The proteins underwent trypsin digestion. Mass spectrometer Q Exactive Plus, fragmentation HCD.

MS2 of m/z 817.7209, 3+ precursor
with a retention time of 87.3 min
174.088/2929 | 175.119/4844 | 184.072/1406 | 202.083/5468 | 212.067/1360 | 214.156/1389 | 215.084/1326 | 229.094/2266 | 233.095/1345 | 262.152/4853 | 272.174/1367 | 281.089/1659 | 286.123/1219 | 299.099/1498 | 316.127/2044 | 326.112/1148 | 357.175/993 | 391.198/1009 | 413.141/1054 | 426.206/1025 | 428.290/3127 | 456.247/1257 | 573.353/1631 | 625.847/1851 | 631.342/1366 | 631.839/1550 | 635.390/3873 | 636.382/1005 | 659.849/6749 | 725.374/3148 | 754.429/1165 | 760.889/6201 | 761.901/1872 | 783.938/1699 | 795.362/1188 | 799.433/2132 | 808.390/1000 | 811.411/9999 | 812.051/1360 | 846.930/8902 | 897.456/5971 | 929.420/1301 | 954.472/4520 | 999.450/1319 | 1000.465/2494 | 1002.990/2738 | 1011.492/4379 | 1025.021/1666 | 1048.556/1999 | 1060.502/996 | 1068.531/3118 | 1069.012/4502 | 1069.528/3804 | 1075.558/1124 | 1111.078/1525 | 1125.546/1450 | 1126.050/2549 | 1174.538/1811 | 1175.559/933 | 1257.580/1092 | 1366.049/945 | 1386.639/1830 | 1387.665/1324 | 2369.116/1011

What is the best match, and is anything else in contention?
NSNNNNTATAMGGRPGSGDLAYLR
Chance of being right: 99%

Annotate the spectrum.
174.088: a2, 175.119: y1, 184.072: b2-H2O, 202.083: b2, 229.094: internal-NN, 299.099: b3-NH3, 316.127: b3, 357.175: internal-GDLA, 413.141: b4-NH3, 631.342: y12++, 631.839: y12++ isotope, 635.390: y5, 659.849: y13++, 725.374: y14++, 760.889: y15++, 811.411: y16++, 812.051: parent-NH3+++, 846.930: y17++, 897.456: y18++, 954.472: y19++, 1002.990: y20-NH3++, 1011.492: y20++, 1048.556: y10, 1068.531: y21++, 1125.546: y22++, 1126.050: y22++ isotope

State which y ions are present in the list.
y1, y5, y10, y12, y13, y14, y15, y16, y17, y18, y19, y20, y21 and y22.

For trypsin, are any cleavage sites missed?
No site was missed.

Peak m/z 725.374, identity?
What appears at m/z 725.374 is y14++, namely the last 14 residues (MGGRPGSGDLAYLR), charge 2+.